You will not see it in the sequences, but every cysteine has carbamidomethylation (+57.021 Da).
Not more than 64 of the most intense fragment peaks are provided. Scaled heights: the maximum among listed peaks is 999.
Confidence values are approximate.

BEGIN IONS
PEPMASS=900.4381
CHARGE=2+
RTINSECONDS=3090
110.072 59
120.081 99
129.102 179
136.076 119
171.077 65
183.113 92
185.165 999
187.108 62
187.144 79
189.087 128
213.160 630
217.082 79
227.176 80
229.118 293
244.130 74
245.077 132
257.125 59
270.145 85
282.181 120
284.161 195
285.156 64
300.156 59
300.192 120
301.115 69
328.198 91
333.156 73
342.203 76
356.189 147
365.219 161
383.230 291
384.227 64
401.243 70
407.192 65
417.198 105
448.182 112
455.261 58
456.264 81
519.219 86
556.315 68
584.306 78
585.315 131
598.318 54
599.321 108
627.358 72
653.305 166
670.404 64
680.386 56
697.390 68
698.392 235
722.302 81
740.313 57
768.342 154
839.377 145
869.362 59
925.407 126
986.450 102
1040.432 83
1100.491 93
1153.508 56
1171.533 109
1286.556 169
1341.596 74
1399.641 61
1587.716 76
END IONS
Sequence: LVSTIDANFADKYDEV
Posterior probability: 99%
Modifications: none
Chemical formula: C80H122N18O29
Monoisotopic mass: 1798.8625 Da
Bond coverage: 9 of 15
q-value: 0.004
Observed mass: 1798.862 Da
Peptide ends: one end was not made by the enzyme
Matched peaks:
- imm F, 120.081
- imm Y, 136.076
- internal-ST-H2O, 171.077
- a2, 185.165
- internal-VS, 187.108
- internal-ST, 189.087
- b2, 213.160
- internal-DE-CO, 217.082
- y2-H2O, 229.118
- internal-DK, 244.130
- internal-DE, 245.077
- b3-H2O, 282.181
- internal-IDA, 300.156
- b3, 300.192
- internal-DAN, 301.115
- internal-ANF, 333.156
- b4-H2O, 383.230
- b4, 401.243
- internal-DKY, 407.192
- internal-STID, 417.198
- internal-DANF, 448.182
- y6, 768.342
- y7, 839.377
- y8, 986.450
- y9, 1100.491
- y10-H2O, 1153.508
- y10, 1171.533
- y11, 1286.556
- y12, 1399.641
- y14, 1587.716

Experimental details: Source organism: Saccharomyces cerevisiae. Conditions of this sample: material: affinity-purified protein complexes from cell lysate; medium: YPD rich medium; time: grown to OD600 1.0; extract: anti-FLAG or IgG bead affinity purification, on-bead trypsin digest. Protease: trypsin. Instrument = Q Exactive HF; fragmentation = HCD.